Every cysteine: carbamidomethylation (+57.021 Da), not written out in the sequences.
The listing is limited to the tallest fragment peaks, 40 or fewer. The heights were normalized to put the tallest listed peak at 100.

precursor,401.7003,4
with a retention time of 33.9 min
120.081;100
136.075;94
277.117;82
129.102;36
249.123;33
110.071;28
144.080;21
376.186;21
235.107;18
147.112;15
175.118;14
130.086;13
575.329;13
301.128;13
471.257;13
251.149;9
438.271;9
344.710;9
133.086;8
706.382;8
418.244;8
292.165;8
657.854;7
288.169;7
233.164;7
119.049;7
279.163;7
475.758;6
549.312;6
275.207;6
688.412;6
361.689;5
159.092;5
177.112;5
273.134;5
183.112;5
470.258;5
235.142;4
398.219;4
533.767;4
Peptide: FEVYDDFLHYKK
Est. probability: 0.99
Molecular formula: C78H106N16O21; Monoisotopic mass: 1602.7718 Da; Share of listed intensity explained: 79%; Precursor neutral mass: 1602.772 Da; Order not fixed by the main ion series: F1-E2, Y4-D5
Labelled peaks:
120.08: Imm-F
136.08: Imm-Y
277.12: b2
129.10: y1-H2O
249.12: a2
110.07: Imm-H
376.19: b3
147.11: y1
130.09: y1-NH3
575.33: y4
301.13: int. HY
251.15: int. LH
438.27: y3
344.71: y5 2+
418.24: y6 2+
292.17: int. YK
288.17: y4 2+
279.16: y6 3+
475.76: y7 2+
275.21: y2
688.41: y5
273.13: int. HY-CO
398.22: int. FLH

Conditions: Sample species: Homo sapiens. Conditions of this sample: material: urine; clinical group: healthy; extract: protein fraction (ultrafiltration retentate, digested); fraction: fraction 7-9; method: LC-MS/MS, Q Exactive. Fragmentation | HCD.